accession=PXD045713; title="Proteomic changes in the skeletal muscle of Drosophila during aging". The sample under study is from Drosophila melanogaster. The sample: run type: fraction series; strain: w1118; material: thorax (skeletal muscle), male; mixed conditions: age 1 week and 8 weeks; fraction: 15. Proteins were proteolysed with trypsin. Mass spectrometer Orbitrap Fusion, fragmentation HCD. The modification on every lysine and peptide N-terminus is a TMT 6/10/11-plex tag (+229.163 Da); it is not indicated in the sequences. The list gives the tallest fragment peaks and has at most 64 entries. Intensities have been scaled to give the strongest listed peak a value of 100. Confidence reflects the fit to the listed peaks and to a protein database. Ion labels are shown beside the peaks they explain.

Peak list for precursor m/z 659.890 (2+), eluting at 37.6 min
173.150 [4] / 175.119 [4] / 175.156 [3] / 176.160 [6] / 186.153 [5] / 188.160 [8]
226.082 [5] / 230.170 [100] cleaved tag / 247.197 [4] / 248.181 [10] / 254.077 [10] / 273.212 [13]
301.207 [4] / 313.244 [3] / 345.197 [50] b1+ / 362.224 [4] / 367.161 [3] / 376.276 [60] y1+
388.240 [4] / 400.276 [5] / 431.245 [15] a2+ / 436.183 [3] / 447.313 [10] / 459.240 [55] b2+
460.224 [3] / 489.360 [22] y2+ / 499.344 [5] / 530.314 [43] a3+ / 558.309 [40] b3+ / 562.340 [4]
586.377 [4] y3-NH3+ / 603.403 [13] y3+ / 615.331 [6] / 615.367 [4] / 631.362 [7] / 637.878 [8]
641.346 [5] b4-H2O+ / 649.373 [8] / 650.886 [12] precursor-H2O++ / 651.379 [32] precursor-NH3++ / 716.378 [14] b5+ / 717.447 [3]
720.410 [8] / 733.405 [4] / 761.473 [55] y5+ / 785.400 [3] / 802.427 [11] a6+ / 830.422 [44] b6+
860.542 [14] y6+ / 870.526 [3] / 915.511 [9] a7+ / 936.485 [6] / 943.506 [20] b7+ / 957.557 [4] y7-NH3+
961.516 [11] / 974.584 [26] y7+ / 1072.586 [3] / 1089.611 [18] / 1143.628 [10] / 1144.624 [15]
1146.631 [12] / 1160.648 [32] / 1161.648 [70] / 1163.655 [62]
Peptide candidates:
* DNVTGNLK - 99%
Formula: C51[13C]8H101N13[15N]2O18; Calculated mass: 1317.7658 Da; Share of listed intensity explained: 61%; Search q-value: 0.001; Protein match: Isoform B of Probable citrate synthase, mitochondrial (Cs1, Q9W401-2); Taxon: Drosophila melanogaster; Measured neutral mass: 1317.765 Da; Order taken from the database: T4-G5